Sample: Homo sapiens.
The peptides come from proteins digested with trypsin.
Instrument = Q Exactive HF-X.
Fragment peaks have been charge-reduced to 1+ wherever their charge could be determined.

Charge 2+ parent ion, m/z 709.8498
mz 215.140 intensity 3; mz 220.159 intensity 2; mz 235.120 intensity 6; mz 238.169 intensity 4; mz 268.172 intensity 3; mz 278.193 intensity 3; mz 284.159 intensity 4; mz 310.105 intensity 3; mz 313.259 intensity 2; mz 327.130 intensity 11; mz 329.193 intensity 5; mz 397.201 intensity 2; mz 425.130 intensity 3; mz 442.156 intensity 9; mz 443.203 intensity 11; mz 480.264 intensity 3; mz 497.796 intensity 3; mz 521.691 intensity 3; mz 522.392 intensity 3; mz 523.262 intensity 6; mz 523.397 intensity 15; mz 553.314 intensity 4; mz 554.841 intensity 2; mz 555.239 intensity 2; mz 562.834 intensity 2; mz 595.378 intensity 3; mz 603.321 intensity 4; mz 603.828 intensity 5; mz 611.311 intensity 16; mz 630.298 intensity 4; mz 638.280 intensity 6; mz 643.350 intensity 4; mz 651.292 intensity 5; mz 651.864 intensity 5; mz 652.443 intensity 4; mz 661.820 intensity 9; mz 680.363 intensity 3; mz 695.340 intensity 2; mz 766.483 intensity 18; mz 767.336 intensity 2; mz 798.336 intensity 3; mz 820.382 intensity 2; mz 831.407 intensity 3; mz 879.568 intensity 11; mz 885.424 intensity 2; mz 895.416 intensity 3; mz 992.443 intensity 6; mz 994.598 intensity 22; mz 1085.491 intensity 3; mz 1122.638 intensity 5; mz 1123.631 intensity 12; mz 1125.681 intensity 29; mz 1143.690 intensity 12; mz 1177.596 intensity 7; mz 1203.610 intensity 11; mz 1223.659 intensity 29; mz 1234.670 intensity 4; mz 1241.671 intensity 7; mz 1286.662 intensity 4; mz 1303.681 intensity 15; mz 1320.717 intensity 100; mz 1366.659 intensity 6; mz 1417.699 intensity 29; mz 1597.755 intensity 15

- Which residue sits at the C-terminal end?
  Arginine [R].

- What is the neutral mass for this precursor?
  1417.685 Da, i.e. (m/z − 1.00728) × 2.

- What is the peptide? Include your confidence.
  S[Phospho]QEDLNEPIK[Label:2H(4)]R[Label:13C(6)] (0.99)

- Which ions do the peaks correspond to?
  y2 +K[Label:2H(4)]R[Label:13C(6)] (313.259), y4 +PI (523.397), y5 +E (652.443), y6 +N (766.483), y7 +L (879.568), y8 +D (994.598), y8^2+ (497.796), y9 +E (1123.631), y9-H2O^2+ (553.314), y10-NH3 (1234.670), b3-H3PO4 (327.130), b4-H3PO4 (442.156), b5-H3PO4 (555.239), b7-H3PO4 (798.336)

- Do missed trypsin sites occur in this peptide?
  Missed sites: 0.

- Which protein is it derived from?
  CLIP-associating protein 1 (CLASP1, Q7Z460), residues 1196 to 1206.

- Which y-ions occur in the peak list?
  y2, y4, y5, y6, y7, y8 and y9.